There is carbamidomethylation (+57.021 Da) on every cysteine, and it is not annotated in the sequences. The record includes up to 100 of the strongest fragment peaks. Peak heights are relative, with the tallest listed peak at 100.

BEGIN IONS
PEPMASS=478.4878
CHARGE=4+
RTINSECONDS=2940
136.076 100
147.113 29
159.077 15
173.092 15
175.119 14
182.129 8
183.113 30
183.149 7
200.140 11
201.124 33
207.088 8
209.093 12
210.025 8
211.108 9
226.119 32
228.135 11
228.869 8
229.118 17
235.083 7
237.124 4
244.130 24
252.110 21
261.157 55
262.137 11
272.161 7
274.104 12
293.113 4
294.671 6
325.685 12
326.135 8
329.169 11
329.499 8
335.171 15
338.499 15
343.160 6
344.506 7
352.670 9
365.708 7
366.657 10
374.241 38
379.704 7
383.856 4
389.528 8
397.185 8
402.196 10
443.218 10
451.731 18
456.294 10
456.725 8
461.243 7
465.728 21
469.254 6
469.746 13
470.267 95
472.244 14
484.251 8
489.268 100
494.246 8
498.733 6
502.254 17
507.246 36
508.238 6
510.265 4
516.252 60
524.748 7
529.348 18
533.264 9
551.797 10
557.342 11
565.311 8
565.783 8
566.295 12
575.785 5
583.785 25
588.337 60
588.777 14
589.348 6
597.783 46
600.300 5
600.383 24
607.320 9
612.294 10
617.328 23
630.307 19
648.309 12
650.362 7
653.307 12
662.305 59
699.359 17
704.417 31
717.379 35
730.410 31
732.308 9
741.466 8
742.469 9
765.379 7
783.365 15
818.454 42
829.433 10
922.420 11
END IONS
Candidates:
  TGDKPRM(+15.99)QTYEVDLNK 99%
PTMs: oxidation on M7
Elemental formula: C80H131N23O29S
Precursor mass error: +0.9 ppm
Matched intensity: 48%
Observed mass: 1909.922 Da
Order not fixed by the main ion series: T1-G2, P5-Q8
Peaks accounted for:
136.076  imm Y
147.113  y1+
159.077  b2+
200.140  int(LN-CO)
201.124  int(EV-CO)
211.108  int(EV-H2O)
228.135  int(LN)
229.118  int(EV)
244.130  y2-NH3+
261.157  y2+
274.104  b3+
293.113  int(YE)
294.671  y5++
343.160  int(DLN)
344.506  b9+++
374.241  y3+
402.196  b4+
456.725  b8-H2O++
465.728  b8++
472.244  y4-NH3+
489.268  y4+
507.246  b9-H2O++
516.252  b9++
588.337  y5+
588.777  b10-H2O++
597.783  b10++
630.307  int(PRM(+15.99)QT)
662.305  b11++
717.379  y6+

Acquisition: The sample comes from Mus musculus. Peptides were produced with trypsin as the protease. Spectra were recorded on Q Exactive using HCD fragmentation.